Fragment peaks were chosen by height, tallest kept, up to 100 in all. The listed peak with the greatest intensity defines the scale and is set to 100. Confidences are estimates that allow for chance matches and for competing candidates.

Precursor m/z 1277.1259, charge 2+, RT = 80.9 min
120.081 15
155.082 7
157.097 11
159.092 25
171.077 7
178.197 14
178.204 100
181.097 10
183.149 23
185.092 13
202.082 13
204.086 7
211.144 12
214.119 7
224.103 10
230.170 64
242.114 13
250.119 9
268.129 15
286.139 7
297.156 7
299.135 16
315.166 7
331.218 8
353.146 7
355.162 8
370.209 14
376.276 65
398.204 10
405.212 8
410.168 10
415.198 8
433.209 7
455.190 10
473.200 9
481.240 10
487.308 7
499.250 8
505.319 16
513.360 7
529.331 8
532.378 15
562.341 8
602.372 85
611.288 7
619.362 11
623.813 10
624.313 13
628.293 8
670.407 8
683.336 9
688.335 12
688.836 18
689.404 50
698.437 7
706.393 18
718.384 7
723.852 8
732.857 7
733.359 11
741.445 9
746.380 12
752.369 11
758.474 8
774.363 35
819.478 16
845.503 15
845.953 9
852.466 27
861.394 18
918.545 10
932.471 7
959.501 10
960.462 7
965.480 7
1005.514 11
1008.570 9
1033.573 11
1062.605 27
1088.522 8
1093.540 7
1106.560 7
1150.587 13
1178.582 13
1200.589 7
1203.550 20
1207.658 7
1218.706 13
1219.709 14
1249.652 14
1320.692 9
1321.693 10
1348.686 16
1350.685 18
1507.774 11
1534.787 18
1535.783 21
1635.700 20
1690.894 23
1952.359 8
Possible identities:
#1 [TMT6plex]-EGGWDSVQDWMDVLSGGEK[TMT6plex], 0.99
PTMs: a TMT 6/10/11-plex tag on the N-terminus and a TMT 6/10/11-plex tag on K19 | Calculated mass: 2552.2259 Da | Matched intensity: 29% | Backbone bonds with an ion: 13 of 18 | Organism: Mus musculus | Measured neutral mass: 2552.237 Da | Order not fixed by the main ion series: E1-D5, W10-M11
Peak annotations: 376.276 is y1; 505.319 is y2; 562.341 is y3; 619.362 is y4; 706.393 is y5; 819.478 is y6; 918.545 is y7; 1033.573 is y8; 1350.685 is y10; 733.359 is y11++; 774.363 is b5; 861.394 is b6; 960.462 is b7; 1088.522 is b8; 1203.550 is b9; 1635.700 is b12; 487.308 is y2-H2O; 331.218 is a1; 932.471 is a7; 202.082 is internal SGG; 297.156 is internal SVQ-H2O; 315.166 is internal SVQ; 159.092 is W immonium; 230.170 is whole tag

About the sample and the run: The biological material was derived from Mus musculus. Experimental condition: run type: fraction series; material: liver; genotype: Hlcs floxed; time: 24 h fasted; tmt mix: eGFP-injected control and iCre-injected Hlcs liver knockout; fraction: 4. Protein digestion was performed with trypsin. Fragmentation by HCD; spectra measured on Orbitrap Fusion Lumos.